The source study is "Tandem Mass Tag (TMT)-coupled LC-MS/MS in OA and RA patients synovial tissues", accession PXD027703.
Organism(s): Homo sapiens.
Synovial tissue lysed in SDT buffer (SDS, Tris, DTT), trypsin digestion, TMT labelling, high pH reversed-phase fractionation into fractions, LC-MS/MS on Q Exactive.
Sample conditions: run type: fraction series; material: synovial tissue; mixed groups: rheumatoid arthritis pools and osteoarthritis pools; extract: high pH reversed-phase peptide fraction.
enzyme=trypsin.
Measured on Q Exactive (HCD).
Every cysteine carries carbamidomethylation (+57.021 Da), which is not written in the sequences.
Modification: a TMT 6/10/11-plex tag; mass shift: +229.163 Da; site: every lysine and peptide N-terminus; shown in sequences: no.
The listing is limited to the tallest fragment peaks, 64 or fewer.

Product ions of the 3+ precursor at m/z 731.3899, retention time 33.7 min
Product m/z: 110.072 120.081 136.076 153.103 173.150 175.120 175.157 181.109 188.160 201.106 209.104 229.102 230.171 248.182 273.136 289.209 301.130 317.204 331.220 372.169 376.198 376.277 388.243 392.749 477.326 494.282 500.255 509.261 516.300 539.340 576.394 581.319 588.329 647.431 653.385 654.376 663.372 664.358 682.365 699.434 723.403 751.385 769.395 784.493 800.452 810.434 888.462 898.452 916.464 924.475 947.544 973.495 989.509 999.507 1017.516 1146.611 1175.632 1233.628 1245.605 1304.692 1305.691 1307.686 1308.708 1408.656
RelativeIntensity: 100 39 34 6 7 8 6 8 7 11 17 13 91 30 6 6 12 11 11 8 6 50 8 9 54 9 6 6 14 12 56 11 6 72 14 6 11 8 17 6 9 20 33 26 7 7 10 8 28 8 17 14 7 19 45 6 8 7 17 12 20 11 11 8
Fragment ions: 110.072 Imm-H; 230.171 cleaved tag; 647.431 y4+; 576.394 y3+; 477.326 y2+; 376.277 y1+; 1017.516 b7+; 120.081 Imm-F; 136.076 Imm-Y; 769.395 b5+; 916.464 b6+; 784.493 y5+; 751.385 b5-H2O+; 999.507 b7-H2O+; 682.365 b4+; 1245.605 b9+; 947.544 y6+; 209.104 HA internal; 229.102 PM internal; 301.130 YH internal; 201.106 PM-CO internal; 331.220 b1+; 581.319 b3+; 494.282 b2+; 392.749 y5++; 898.452 b6-H2O+; 1408.656 b10+; 664.358 b4-H2O+; 181.109 HA-CO internal; 372.169 YHA internal; 273.136 YH-CO internal; 588.329 y8++
Top candidate: TYSTSFTPMYHAVTK
Estimated confidence: 99%
Molecular formula: C95[13C]8H156N20[15N]2O28S
Theoretical neutral mass: 2191.1389 Da
Precursor mass error: +4.1 ppm
Bond coverage: 13 of 14
Source protein: Glutathione reductase, mitochondrial (GSR, P00390)
Location: 442-456
Measured neutral mass: 2191.148 Da